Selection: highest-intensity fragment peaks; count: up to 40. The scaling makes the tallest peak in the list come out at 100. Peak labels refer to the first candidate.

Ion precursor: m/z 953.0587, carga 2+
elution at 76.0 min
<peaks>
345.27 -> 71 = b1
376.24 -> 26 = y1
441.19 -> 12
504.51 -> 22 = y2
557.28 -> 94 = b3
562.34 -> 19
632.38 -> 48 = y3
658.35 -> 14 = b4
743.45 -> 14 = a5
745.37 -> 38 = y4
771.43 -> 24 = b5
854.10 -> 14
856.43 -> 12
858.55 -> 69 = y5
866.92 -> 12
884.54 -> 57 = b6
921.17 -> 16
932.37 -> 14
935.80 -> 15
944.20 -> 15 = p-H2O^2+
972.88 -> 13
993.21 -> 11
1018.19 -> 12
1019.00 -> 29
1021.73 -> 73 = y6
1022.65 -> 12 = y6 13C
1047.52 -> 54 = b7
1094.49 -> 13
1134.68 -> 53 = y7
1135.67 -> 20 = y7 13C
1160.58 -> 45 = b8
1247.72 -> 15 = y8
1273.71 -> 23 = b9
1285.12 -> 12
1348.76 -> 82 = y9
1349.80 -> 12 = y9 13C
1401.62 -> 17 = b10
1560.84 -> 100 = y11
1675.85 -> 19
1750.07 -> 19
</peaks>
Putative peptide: (+229.16)-DPDTLLYLLQQK(+229.16) 0.99
PTMs: a TMT 6/10/11-plex tag on the N-terminus and a TMT 6/10/11-plex tag on K12
Molecular formula: C82[13C]8H147N17[15N]2O25
Theoretical neutral mass: 1904.1025 Da
Precursor mass error: +0.2 ppm
Explained intensity: 81%
Measured neutral mass: 1904.103 Da
Residues the ladder does not order: P2-D3

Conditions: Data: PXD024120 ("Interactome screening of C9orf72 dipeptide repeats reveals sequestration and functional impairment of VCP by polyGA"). Material from Homo sapiens was analysed. Recorded for this sample: strain: HEK293T; material: cells; extract: streptavidin pull-down of biotinylated proteins; mixed conditions: BioID2 alone, BioID2-polyGP, -polyGA, -polyPA, -polyGR, -polyPR, pools. The proteins were cleaved with trypsin. Setup: Orbitrap Fusion Lumos, CID. The fragment scans are low resolution (about ±0.5 m/z).